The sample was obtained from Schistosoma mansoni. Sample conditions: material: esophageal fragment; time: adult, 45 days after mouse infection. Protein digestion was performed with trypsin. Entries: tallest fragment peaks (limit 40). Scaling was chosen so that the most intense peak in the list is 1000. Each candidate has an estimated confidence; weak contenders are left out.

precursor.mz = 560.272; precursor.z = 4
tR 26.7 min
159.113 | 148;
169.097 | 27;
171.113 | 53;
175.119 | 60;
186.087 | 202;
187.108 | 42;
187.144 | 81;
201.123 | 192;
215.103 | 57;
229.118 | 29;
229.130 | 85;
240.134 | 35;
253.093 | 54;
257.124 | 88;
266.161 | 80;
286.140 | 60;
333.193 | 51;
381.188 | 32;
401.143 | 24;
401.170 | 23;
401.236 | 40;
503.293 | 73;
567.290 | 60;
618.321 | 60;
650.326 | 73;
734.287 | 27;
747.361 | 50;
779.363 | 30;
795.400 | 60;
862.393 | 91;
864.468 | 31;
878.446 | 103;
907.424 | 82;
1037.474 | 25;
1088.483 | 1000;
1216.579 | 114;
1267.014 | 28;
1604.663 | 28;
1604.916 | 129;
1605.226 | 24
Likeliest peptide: GGAAVDLSVDHKPEDEDEKAR [90%]
Modifications: none
Chemical formula: C92H148N28O37
Explained intensity: 73%
Cleavages seen: 9 of 20
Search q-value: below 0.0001
Measured neutral mass: 2237.059 Da
Stretches of unproven order: G1-A3, V5-H11, P13-E14, E18-A20
Labelled peaks: 175.119 [y1] | 503.293 [y4] | 618.321 [y5] | 747.361 [y6] | 862.393 [y7] | 1088.483 [y9] | 1216.579 [y10] | 186.087 [b3] | 257.124 [b4] | 229.130 [y2-17] | 159.113 [internal-SV-28] | 169.097 [internal-SV-18] | 171.113 [internal-AV] | 187.108 [internal-SV] | 201.123 [internal-LS] | 215.103 [internal-VD] | 229.118 [internal-DL] | 253.093 [internal-DH] | 266.161 [internal-HK] | 286.140 [internal-AVD] | 381.188 [internal-DHK]